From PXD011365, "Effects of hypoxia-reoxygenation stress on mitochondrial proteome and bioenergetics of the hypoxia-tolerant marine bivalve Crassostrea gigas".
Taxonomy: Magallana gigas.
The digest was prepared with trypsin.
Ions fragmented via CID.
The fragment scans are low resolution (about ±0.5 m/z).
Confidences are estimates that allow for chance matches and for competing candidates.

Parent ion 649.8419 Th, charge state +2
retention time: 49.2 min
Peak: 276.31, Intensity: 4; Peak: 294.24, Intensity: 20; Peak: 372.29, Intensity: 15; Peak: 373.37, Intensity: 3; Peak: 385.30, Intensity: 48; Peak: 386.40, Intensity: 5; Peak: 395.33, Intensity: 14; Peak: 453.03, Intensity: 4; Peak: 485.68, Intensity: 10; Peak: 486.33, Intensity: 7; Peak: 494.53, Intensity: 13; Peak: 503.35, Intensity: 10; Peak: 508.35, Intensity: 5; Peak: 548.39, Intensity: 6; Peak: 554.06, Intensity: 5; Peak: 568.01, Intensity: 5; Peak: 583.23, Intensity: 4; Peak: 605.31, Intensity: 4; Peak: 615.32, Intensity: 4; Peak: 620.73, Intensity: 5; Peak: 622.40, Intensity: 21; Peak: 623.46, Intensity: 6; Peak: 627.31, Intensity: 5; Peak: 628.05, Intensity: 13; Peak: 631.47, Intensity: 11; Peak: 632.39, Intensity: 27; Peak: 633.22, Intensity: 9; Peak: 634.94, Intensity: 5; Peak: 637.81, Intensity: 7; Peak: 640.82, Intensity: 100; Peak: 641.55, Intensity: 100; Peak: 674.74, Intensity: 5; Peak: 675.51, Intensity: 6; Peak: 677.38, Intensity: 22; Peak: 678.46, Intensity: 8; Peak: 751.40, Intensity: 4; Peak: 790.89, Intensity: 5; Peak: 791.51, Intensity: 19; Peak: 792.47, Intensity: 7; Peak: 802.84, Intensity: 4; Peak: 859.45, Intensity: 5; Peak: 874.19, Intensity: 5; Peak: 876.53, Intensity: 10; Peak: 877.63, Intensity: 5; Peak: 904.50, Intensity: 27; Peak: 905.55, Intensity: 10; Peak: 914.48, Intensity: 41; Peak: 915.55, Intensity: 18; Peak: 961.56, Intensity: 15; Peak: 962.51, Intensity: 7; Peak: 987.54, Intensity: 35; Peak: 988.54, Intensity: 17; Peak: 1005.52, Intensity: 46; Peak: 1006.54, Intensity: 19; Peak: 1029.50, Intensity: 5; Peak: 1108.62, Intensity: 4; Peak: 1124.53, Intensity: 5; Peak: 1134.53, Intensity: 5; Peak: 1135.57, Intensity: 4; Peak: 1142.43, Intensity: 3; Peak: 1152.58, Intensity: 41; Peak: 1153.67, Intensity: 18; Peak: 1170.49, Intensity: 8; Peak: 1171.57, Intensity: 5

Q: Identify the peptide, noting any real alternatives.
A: RLDYENLTFK [0.99]

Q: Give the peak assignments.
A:
640.82 precursor-H2O(2+)
385.30 b3
1005.52 b8
1152.58 b9
914.48 y7
987.54 b8-H2O
904.50 b7
677.38 b5
622.40 y5
294.24 y2
791.51 b6
1006.54 b8 13C
1153.67 b9 13C
915.55 y7 13C
395.33 y3
876.53 a7
905.55 b7 13C
503.35 b8(2+)
678.46 b5 13C
792.47 b6 13C
623.46 y5 13C
548.39 b4
386.40 b3 13C
1134.53 b9-H2O
508.35 y4
1029.50 y8
751.40 y6
276.31 y2-H2O
605.31 y5-NH3

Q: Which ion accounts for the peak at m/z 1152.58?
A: Assignment for m/z 1152.58: b9, i.e. the first 9 residues (RLDYENLTF), charge 1+.

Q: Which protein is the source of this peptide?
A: Cadherin-23 (CGI_10025805, K1PXB6), residues 1057 to 1066 (shared; other genes: 2).

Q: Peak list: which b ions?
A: b3, b4, b5, b6, b7, b8 and b9.

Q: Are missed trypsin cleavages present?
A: The sequence shows 1: after R1.